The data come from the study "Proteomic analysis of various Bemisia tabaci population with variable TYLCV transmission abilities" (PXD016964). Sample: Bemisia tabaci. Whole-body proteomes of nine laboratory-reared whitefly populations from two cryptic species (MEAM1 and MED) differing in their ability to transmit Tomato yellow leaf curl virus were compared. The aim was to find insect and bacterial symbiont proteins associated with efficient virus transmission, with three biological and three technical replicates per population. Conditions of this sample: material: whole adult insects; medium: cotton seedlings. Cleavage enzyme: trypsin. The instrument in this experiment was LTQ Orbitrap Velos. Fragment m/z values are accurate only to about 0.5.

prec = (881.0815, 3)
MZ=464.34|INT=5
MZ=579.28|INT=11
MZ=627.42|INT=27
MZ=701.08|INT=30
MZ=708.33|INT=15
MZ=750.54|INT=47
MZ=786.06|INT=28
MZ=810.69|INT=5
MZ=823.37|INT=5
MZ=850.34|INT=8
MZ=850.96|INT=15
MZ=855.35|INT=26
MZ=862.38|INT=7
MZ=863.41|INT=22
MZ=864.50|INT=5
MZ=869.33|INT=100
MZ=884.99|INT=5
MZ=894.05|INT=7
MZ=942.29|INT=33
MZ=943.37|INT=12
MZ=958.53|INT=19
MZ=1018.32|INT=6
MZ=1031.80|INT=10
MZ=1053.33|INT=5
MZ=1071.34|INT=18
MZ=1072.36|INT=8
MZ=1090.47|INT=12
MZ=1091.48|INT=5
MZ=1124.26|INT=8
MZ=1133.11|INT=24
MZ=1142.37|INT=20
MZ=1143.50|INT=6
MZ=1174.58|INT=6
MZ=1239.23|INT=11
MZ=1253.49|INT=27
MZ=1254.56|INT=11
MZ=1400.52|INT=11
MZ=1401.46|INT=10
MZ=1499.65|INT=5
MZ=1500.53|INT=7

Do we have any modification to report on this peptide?
No modifications to list.

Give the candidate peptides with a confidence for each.
YPITNYQPLYFVAESFEDSTEK (0.99)

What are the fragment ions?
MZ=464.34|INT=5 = y4
MZ=579.28|INT=11 = y5
MZ=627.42|INT=27 = b10^2
MZ=701.08|INT=30 = b11^2
MZ=708.33|INT=15 = y6
MZ=750.54|INT=47 = b12^2
MZ=786.06|INT=28 = b13^2
MZ=810.69|INT=5 = ?
MZ=823.37|INT=5 = ?
MZ=850.34|INT=8 = b14^2
MZ=850.96|INT=15 = ?
MZ=855.35|INT=26 = y7
MZ=862.38|INT=7 = b7-H2O
MZ=863.41|INT=22 = ?
MZ=864.50|INT=5 = ?
MZ=869.33|INT=100 = ?
MZ=884.99|INT=5 = b15-H2O^2
MZ=894.05|INT=7 = b15^2
MZ=942.29|INT=33 = y8
MZ=943.37|INT=12 = y8+i
MZ=958.53|INT=19 = b16-H2O^2
MZ=1018.32|INT=6 = ?
MZ=1031.80|INT=10 = b17^2
MZ=1053.33|INT=5 = y9-H2O
MZ=1071.34|INT=18 = y9
MZ=1072.36|INT=8 = ?
MZ=1090.47|INT=12 = b9
MZ=1091.48|INT=5 = b9+i
MZ=1124.26|INT=8 = ?
MZ=1133.11|INT=24 = b19^2
MZ=1142.37|INT=20 = y10
MZ=1143.50|INT=6 = y10+i
MZ=1174.58|INT=6 = b20-H2O^2
MZ=1239.23|INT=11 = b21-H2O^2 or y21^2
MZ=1253.49|INT=27 = b10
MZ=1254.56|INT=11 = b10+i
MZ=1400.52|INT=11 = b11
MZ=1401.46|INT=10 = b11+i
MZ=1499.65|INT=5 = b12
MZ=1500.53|INT=7 = ?

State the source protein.
phenylalanine 4-monooxygenase (BEMITA_LOCUS9195, A0A9P0F3J5), residues 372 to 393.

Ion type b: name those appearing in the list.
b9, b10, b11, b12, b13, b14, b15, b17 and b19.

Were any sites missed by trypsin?
None were missed.